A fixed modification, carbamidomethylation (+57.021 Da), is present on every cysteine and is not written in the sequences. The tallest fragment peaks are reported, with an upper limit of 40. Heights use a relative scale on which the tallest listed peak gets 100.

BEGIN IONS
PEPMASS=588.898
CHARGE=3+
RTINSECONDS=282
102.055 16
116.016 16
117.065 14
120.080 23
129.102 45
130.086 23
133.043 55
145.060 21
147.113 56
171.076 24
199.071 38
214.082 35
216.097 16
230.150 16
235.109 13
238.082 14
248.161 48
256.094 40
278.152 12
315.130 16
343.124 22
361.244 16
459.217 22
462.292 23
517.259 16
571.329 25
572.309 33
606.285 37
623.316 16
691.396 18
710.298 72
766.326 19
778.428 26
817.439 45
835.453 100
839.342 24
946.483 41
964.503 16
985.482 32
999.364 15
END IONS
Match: KSQDFCCEGCGSAMK (almost certain, 99%)
Calculated monoisotopic mass: 1763.6735 Da
Intensity explained: 38%
Cleavages seen: 7 of 14
Neutral mass: 1763.672 Da
Order not fixed by the main ion series: K1-D4, G9-A13
Peaks accounted for: y1 at 147.113, y2 at 278.152, y7 at 710.298, y8 at 839.342, y9 at 999.364, b4 at 459.217, b5 at 606.285, b6 at 766.326, y1-H2O at 129.102, y1-NH3 at 130.086, internal-GSA at 216.097, imm E at 102.055, imm F at 120.080, imm C(cam) at 133.043

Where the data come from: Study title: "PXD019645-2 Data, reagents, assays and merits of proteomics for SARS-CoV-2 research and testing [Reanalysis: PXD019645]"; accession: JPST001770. The peptides come from proteins digested with trypsin. The instrument used was Orbitrap Fusion Lumos.